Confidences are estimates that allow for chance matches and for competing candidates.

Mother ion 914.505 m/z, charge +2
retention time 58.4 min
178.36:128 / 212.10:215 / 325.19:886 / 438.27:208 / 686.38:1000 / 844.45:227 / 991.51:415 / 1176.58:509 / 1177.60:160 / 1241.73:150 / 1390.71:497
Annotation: 686.38 y8 | 844.45 y10 | 991.51 y11 | 1176.58 y13 | 1390.71 y15 | 212.10 b2 | 325.19 b3 | 438.27 b4
Ranked matches:
1. NPLITLNAFSAPAGSLGGK	0.90
Modifications: none
Calculated monoisotopic mass: 1826.9890 Da
Share of listed intensity explained: 90%
Species: Amycolatopsis mediterranei
Observed mass: 1826.995 Da
Stretches of unproven order: N1-P2, T5-L6, N7-A8, S10-A11, P12-K19

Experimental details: Origin (species): Amycolatopsis mediterranei S699. Recorded for this sample: material: cells. The digest was prepared with trypsin. The mass spectrometer was Q Exactive.